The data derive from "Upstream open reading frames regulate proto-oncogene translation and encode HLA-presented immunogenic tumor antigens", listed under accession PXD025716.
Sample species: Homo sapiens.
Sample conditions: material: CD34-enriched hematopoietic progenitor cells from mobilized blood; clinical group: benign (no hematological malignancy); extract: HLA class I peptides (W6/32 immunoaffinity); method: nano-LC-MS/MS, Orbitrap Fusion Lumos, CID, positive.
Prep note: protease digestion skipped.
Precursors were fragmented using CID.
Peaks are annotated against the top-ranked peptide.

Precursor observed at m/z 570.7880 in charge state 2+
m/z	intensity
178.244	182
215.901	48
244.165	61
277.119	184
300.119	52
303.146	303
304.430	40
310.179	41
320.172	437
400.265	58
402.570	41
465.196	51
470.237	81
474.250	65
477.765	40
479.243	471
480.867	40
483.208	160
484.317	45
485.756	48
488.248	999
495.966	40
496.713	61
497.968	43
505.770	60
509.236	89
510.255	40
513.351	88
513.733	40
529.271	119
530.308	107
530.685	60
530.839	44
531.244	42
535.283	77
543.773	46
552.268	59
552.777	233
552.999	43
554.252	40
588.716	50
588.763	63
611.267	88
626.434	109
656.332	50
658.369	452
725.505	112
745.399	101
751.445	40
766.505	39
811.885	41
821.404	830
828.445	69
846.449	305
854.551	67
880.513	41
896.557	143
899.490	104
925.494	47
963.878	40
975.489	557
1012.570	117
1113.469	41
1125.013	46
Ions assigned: 277.12 (y2-H2O), 303.15 (b2-NH3), 320.17 (b2), 465.20 (y4-H2O), 479.24 (b8-H2O++), 483.21 (y4), 488.25 (b8++), 530.31 (b4), 611.27 (y5), 658.37 (b5), 745.40 (b6), 821.40 (y7), 846.45 (b7), 975.49 (b8)
Proposed peptides:
* YRPLQSTEF, 99%
PTMs: none
Elemental formula: C52H77N13O16
Precursor error: +0.3 ppm
Bond coverage: 6 of 8
Species: Homo sapiens
Stretches of unproven order: Y1-R2, P3-L4